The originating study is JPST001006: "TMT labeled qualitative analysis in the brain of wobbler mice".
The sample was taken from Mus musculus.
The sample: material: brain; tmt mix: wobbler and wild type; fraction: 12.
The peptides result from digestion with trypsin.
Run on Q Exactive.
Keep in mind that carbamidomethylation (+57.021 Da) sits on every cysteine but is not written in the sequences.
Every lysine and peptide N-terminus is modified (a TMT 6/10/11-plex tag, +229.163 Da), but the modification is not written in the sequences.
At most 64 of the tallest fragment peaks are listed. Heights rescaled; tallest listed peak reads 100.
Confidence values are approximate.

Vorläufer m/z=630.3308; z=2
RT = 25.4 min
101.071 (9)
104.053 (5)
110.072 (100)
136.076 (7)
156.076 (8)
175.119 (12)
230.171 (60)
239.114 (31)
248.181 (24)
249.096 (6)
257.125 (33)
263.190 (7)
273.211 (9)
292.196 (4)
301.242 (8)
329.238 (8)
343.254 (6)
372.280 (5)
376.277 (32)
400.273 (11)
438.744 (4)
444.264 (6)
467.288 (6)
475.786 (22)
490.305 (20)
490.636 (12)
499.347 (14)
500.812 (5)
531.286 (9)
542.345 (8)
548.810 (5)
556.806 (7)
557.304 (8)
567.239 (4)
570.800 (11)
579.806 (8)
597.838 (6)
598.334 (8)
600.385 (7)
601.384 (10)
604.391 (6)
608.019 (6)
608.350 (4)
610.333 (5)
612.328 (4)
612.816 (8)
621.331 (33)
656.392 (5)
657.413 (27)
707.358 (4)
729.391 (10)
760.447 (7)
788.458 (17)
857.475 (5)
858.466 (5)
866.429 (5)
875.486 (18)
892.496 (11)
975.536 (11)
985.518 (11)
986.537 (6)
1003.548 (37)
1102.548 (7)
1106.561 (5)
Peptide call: GLVTGMSQHT
Confidence: 99%
Precursor error: -5.7 ppm
Intensity explained: 53%
Protein match: Exocyst complex component 6 (Exoc6, Q8R313)
Protein positions: 793-802
Protein's organism: Mus musculus
Peaks accounted for:
101.071  immonium Q
104.053  immonium M
110.072  immonium H
230.171  cleaved tag
239.114  y2-18
257.125  y2
372.280  a2
400.273  b2
499.347  b3
570.800  b9^2+
600.385  b4
621.331  precursor-18^2+
657.413  b5
788.458  b6
857.475  b7-18
875.486  b7
985.518  b8-18
986.537  b8-17
1003.548  b8